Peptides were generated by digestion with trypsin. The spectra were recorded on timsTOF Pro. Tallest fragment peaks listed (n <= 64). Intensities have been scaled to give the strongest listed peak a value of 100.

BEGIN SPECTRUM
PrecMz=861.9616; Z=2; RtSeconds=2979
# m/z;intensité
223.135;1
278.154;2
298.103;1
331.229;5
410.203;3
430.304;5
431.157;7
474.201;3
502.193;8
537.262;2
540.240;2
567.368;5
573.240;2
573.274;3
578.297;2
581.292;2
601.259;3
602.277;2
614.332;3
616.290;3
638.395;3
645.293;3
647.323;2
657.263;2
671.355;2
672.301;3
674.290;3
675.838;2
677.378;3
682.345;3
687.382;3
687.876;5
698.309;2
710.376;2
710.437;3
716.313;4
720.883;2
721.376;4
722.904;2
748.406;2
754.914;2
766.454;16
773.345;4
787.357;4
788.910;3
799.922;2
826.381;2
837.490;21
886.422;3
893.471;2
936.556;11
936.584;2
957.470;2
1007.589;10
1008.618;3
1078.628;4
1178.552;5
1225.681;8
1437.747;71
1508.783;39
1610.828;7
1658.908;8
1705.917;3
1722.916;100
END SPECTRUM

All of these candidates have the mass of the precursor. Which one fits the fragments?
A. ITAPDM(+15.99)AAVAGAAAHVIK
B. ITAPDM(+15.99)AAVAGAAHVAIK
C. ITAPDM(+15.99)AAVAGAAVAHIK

Select B (ITAPDM(+15.99)AAVAGAAHVAIK).

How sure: confident
Fragment matches: y3 at 331.229; y4 at 430.304; int. APDM(+15.99) at 431.157; int. PDM(+15.99)AA at 502.193; y5 at 567.368; b6-CH4SO at 581.292; int. PDM(+15.99)AAV at 601.259; y6 at 638.395; b6 at 645.293; b14(2+) at 647.323; b7-H2O at 698.309; y15-H2O(2+) at 710.376; y8 at 766.454; b8 at 787.357; b17(2+) at 788.910; y9 at 837.490; b9 at 886.422; b10-CH4SO at 893.471; y10 at 936.556; b10 at 957.470; y11 at 1007.589; y12 at 1078.628; y13 at 1225.681; y15 at 1437.747; y16 at 1508.783; p at 1722.916